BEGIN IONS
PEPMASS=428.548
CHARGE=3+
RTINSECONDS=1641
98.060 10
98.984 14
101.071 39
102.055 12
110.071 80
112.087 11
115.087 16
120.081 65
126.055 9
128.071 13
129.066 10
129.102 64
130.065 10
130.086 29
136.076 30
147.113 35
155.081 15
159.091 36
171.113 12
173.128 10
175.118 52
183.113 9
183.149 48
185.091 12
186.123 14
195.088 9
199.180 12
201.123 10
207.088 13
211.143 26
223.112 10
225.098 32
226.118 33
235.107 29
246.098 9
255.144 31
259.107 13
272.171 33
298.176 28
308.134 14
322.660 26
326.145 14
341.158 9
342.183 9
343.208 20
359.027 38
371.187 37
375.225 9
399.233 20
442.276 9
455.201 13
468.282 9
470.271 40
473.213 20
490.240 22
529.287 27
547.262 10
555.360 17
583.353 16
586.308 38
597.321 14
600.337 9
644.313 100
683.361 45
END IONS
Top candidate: HSTFQPGWAPR
Chance of being right: 0.99
Mods: none; Formula: C59H82N18O15; Explained intensity: 39%; From protein: Morphogenesis-related protein MSB1 (MSB1, P21339); Protein positions: 396-406; Taxon: Saccharomyces cerevisiae; Residues whose order the peaks leave open: H1-S2
Ions assigned:
* 175.118 = y1
* 272.171 = y2
* 343.208 = y3
* 529.287 = y4
* 586.308 = y5
* 683.361 = y6
* 342.183 = y6 2+
* 225.098 = b2
* 326.145 = b3
* 473.213 = b4
* 255.144 = y2-NH3
* 207.088 = b2-H2O
* 308.134 = b3-H2O
* 455.201 = b4-H2O
* 341.158 = internal PGW
* 101.071 = Imm-Q
* 110.071 = Imm-H
* 112.087 = Imm-R-NH3
* 120.081 = Imm-F
* 159.091 = Imm-W

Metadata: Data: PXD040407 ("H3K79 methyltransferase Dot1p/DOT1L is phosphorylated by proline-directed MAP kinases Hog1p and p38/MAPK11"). Species: Saccharomyces cerevisiae. Sample details: material: purified Dot1p protein (gel band). Proteins were cut into peptides with trypsin. Instrument of acquisition: Q Exactive HF.